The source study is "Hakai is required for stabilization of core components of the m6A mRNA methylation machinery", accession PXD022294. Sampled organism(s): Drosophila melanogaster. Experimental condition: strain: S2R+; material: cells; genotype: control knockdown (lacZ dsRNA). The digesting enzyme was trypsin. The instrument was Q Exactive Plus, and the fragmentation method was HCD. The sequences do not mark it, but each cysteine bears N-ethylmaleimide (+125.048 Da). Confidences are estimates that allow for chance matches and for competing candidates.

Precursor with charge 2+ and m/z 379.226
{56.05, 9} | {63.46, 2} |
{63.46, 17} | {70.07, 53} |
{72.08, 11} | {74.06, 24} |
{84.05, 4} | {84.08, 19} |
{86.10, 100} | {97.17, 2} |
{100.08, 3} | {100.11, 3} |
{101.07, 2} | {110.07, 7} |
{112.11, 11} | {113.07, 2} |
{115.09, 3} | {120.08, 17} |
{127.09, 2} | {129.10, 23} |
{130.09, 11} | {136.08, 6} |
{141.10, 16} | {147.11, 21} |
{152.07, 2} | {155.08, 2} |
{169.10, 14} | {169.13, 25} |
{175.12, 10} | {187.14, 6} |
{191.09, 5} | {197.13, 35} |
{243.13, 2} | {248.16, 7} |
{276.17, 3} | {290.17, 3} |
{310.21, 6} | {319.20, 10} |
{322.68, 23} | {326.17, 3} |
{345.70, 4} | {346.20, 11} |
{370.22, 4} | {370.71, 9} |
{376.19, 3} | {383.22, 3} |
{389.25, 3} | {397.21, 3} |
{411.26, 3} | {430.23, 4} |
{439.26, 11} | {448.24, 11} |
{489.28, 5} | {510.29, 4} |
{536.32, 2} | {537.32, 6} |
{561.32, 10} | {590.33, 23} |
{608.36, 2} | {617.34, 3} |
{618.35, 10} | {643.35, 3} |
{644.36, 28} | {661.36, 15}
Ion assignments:
immonium T: 74.06
immonium E-H2O: 84.05
immonium K-NH3: 84.08
immonium L/I: 86.10
a1: 112.11
y1-H2O: 129.10
y1-NH3: 130.09
y1: 147.11
a2: 169.13
b2: 197.13
int LE: 243.13
y2: 248.16
b3: 310.21
y3: 319.20
parent-H2O²⁺: 370.22
a4: 411.26
y4-H2O: 430.23
b4: 439.26
y4: 448.24
b5: 510.29
y5: 561.32
y6: 618.35
Matches:
1) (+26)-LGLEATK (85%)
Modified residues: an acetaldehyde adduct on the N-terminus
Theoretical neutral mass: 756.4382 Da
Explained intensity: 51%
Backbone bonds with an ion: 6 of 6
Precursor neutral mass: 756.437 Da
Residues the ladder does not order: none